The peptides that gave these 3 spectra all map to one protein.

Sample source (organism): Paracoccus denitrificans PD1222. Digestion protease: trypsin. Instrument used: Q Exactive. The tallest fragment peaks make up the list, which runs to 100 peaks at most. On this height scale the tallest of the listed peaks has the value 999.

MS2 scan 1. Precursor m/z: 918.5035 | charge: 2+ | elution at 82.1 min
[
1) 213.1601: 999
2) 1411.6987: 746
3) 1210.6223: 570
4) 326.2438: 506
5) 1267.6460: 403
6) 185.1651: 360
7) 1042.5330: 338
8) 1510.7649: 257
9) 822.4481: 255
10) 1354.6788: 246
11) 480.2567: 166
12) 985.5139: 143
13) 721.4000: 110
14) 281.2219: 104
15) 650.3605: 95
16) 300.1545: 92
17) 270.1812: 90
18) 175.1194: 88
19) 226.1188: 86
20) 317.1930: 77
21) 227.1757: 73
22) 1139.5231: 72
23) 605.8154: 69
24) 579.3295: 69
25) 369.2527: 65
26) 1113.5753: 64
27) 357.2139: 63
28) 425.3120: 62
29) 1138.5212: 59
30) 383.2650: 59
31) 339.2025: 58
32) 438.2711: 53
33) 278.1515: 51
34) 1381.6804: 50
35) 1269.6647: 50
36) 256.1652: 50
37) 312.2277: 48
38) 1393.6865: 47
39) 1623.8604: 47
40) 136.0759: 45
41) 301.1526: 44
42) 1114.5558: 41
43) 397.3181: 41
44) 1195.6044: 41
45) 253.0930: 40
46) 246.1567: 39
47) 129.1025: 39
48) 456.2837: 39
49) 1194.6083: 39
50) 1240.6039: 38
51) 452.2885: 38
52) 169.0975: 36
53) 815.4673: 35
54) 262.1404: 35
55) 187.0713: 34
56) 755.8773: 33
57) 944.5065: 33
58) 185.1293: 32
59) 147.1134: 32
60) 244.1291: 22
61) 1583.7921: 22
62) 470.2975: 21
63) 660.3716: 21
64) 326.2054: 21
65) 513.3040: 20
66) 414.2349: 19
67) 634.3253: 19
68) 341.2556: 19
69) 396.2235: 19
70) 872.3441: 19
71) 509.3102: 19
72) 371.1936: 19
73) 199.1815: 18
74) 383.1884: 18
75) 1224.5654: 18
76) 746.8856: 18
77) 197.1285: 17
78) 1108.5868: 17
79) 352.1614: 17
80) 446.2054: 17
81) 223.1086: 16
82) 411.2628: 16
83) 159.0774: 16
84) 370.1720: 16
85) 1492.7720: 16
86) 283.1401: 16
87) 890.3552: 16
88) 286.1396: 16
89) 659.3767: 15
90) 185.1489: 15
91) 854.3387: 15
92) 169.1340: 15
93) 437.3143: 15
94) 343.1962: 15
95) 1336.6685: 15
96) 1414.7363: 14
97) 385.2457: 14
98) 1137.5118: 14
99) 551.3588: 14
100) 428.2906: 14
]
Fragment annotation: 175.1194 y1+ | 246.1567 y2+ | 317.1930 y3+ | 480.2567 y4+ | 579.3295 y5+ | 650.3605 y6+ | 721.4000 y7+ | 822.4481 y8+ | 985.5139 y9+ | 1042.5330 y10+ | 1113.5753 y11+ | 1210.6223 y12+ | 605.8154 y12++ | 1267.6460 y13+ | 634.3253 y13++ | 1354.6788 y14+ | 1411.6987 y15+ | 1510.7649 y16+ | 1623.8604 y17+ | 213.1601 b2+ | 326.2438 b3+ | 425.3120 b4+ | 1336.6685 y14-H2O+ | 1393.6865 y15-H2O+ | 746.8856 y16-H2O++ | 551.3588 b6-H2O+ | 185.1651 a2+ | 397.3181 a4+ | 169.0975 int. PA | 199.1815 int. LI-CO | 226.1188 int. GPA | 227.1757 int. LI | 244.1291 int. VGS | 270.1812 int. IVG | 283.1401 int. GPAG | 301.1526 int. VGSG | 343.1962 int. TAAV | 357.2139 int. IVGS | 383.2650 int. LIVG | 136.0759 immonium Y
Possible identities:
1. VLIVGSGPAGYTAAVYAAR	0.99

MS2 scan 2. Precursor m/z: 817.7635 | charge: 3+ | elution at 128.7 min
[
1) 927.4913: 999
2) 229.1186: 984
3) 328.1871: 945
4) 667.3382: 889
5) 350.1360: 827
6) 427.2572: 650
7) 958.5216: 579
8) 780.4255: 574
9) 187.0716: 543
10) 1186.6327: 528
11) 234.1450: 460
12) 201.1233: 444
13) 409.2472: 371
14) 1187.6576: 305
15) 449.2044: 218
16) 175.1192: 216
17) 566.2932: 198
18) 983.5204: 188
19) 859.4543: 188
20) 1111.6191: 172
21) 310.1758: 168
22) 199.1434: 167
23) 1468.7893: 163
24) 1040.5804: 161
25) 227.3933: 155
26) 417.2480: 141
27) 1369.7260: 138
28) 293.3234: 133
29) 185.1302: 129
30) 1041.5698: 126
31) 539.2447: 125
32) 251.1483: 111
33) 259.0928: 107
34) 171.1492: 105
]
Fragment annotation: 234.1450 y2+ | 566.2932 y5+ | 667.3382 y6+ | 780.4255 y7+ | 927.4913 y8+ | 1040.5804 y9+ | 1111.6191 y10+ | 1468.7893 y13+ | 229.1186 b2+ | 328.1871 b3+ | 427.2572 b4+ | 983.5204 b11+ | 310.1758 b3-H2O+ | 409.2472 b4-H2O+ | 201.1233 a2+ | 171.1492 int. VV-CO | 185.1302 int. AL | 199.1434 int. VV | 259.0928 int. EE
Possible identities:
1. EVVVVGGGNTAVEEALFLTNFASK	0.99

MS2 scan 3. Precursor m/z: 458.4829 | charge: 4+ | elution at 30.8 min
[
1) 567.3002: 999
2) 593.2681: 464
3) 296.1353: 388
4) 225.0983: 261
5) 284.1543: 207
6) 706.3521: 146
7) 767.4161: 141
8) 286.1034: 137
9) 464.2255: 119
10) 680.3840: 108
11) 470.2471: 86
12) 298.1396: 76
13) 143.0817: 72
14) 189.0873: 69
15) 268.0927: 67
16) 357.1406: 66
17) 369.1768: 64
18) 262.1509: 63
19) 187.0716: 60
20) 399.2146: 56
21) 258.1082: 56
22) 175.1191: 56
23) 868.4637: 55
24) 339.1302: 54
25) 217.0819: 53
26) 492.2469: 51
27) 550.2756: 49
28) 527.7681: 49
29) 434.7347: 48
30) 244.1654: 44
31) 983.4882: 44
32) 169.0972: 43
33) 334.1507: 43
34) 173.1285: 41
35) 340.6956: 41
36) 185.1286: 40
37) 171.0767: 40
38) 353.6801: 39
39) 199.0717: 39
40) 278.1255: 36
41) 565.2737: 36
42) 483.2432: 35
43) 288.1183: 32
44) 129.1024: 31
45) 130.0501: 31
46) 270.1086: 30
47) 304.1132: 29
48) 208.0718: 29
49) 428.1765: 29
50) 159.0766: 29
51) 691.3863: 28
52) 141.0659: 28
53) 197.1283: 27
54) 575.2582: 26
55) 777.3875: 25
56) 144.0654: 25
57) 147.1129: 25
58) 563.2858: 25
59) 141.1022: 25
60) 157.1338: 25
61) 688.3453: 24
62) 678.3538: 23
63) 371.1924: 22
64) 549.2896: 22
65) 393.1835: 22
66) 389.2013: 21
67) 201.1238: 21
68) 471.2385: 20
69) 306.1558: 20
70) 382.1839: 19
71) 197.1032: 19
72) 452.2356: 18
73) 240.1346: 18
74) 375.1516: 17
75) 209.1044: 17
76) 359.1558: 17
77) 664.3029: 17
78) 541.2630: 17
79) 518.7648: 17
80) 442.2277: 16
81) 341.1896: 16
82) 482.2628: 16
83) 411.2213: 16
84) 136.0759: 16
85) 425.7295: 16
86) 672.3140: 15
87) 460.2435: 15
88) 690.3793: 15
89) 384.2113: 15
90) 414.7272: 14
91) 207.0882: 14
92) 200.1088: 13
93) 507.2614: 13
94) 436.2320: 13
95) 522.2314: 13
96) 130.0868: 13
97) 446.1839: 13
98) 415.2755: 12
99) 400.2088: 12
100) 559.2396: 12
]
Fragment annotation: 175.1191 y1+ | 262.1509 y2+ | 399.2146 y3+ | 200.1088 y3++ | 470.2471 y4+ | 567.3002 y5+ | 284.1543 y5++ | 680.3840 y6+ | 340.6956 y6++ | 767.4161 y7+ | 384.2113 y7++ | 868.4637 y8+ | 434.7347 y8++ | 983.4882 y9+ | 492.2469 y9++ | 527.7681 y10++ | 563.2858 y11++ | 225.0983 b2+ | 296.1353 b3+ | 464.2255 b5+ | 593.2681 b6+ | 706.3521 b7+ | 353.6801 b7++ | 777.3875 b8+ | 389.2013 b8++ | 382.1839 y3-NH3+ | 452.2356 y4-H2O+ | 549.2896 y5-H2O+ | 550.2756 y5-NH3+ | 425.7295 y8-H2O++ | 483.2432 y9-H2O++ | 518.7648 y10-H2O++ | 207.0882 b2-H2O+ | 278.1255 b3-H2O+ | 575.2582 b6-H2O+ | 688.3453 b7-H2O+ | 197.1032 a2+ | 436.2320 a5+ | 565.2737 a6+ | 678.3538 a7+ | 141.1022 int. AP-CO | 143.0817 int. AA | 157.1338 int. IA-CO | 159.0766 int. AD-CO | 169.0972 int. AP | 171.0767 int. TS-H2O | 173.1285 int. SL-CO | 185.1286 int. IA | 187.0716 int. AD | 189.0873 int. TS | 199.0717 int. DT-H2O | 201.1238 int. SL | 209.1044 int. HA | 217.0819 int. DT | 240.1346 int. APA | 258.1082 int. AAD | 270.1086 int. ADT-H2O | 286.1034 int. DTS-H2O | 288.1183 int. ADT | 298.1396 int. PAE | 304.1132 int. DTS | 306.1558 int. HAP | 359.1558 int. AADT | 369.1768 int. APAE | 371.1924 int. IAAD | 375.1516 int. ADTS | 411.2213 int. PAEI | 482.2628 int. PAEIA
Possible identities:
1. SHAPAEIAADTSLPAHSR	0.99

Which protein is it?
Thioredoxin reductase (Pden_2208, A1B456).

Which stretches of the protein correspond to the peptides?
SHAPAEIAADTSLPAHSR (2-19), VLIVGSGPAGYTAAVYAAR (20-38), EVVVVGGGNTAVEEALFLTNFASK (159-182).

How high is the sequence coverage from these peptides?
The peptides cover 61 of the 338 residues, i.e. 18%.